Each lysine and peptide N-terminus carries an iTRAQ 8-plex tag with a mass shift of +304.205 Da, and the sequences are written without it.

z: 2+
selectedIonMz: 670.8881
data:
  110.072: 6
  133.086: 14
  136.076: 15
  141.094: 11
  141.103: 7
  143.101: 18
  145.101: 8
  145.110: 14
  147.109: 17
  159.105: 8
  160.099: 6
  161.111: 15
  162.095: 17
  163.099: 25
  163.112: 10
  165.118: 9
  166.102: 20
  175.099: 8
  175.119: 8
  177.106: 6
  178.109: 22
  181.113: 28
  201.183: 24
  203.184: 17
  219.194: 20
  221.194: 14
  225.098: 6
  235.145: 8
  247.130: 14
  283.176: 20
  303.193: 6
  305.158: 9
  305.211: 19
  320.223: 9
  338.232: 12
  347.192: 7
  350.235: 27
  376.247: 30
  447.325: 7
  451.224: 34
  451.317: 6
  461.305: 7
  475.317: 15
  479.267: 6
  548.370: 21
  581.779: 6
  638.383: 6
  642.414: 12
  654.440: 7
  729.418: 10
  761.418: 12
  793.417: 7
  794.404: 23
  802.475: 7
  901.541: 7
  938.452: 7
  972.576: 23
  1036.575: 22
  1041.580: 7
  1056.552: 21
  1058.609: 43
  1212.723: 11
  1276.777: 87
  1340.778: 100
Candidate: AVM(+15.99)GNPK, about even
Measured neutral mass: 1339.762 Da
Marked peaks:
305.211 → tag ion
376.247 → b1
447.325 → a2
451.317 → y1
475.317 → b2
548.370 → y2
729.418 → b5-CH4SO
793.417 → b5
802.475 → y5-CH4SO
901.541 → y6-CH4SO
1340.778 → precursor

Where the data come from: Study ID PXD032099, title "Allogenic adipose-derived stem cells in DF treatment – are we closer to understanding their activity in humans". Source organism: Homo sapiens. Sample details: material: wound scraping; clinical group: neuropathic diabetic foot ulcer. The protease used was trypsin. MS used: Q Exactive. The peak lists were processed by MaxQuant, which moves fragments of known charge to their 1+ m/z.